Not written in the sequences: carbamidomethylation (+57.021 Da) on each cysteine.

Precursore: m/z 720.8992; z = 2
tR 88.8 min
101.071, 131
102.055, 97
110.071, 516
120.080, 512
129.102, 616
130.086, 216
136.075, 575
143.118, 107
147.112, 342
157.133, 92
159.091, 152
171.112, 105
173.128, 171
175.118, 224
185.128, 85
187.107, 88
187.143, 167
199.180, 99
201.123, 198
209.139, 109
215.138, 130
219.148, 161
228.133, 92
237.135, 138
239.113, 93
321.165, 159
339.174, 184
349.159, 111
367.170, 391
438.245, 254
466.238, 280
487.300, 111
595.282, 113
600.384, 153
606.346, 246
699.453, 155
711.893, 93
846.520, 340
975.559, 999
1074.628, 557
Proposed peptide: no confident match
Neutral mass: 1439.784 Da

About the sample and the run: Calculus (<10 mg) decalcified with EDTA (Tryps-IN protocol); EDTA supernatant and washed pellet fractions digested with trypsin and Lys-C, C18 StageTip cleanup; LC-MS/MS on Orbitrap Q Exactive Plus. Conditions of this sample: organism: Homo sapiens; material: dental calculus (archaeological). Peptides were produced with trypsin as the protease. Data were collected with HCD fragmentation on Q Exactive Plus.